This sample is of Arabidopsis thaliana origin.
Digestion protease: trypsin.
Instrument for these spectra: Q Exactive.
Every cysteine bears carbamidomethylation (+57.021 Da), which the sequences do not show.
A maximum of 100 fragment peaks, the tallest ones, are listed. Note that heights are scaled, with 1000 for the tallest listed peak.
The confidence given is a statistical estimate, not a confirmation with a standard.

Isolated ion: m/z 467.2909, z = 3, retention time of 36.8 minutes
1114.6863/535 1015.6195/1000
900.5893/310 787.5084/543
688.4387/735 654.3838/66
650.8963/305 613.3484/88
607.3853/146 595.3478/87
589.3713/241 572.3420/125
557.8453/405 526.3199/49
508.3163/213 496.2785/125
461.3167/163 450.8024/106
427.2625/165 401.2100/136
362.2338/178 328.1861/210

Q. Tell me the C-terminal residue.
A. Lysine, written K.

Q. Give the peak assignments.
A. y9 (1015.6195) | y6 (688.4387) | y7 (787.5084) | y10 (1114.6863) | y10 2+ (557.8453) | y8 (900.5893) | y12 2+ (650.8963) | y5 (589.3713) | y9 2+ (508.3163) | internal-VDL (328.1861) | y3 (362.2338) | y4 (461.3167) | y11 2+ (607.3853) | y5-NH3 (572.3420) | y8 2+ (450.8024) | b6 (613.3484) | b6-H2O (595.3478)

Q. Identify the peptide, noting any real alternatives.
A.
  VSVVDLVVQVSKK, probability 0.99

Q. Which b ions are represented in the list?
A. b6.

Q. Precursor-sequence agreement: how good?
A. The m/z should be 467.2888 in theory, so the error is +4.5 ppm.

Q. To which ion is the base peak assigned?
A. The peak at m/z 1015.6195 belongs to y9, i.e. the last 9 residues (DLVVQVSKK), charge 1+.

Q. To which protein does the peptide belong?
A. Glyceraldehyde-3-phosphate dehydrogenase GAPA1, chloroplastic (GAPA1, P25856), residues 300 to 312; the same sequence is also encoded elsewhere (other genes: 4).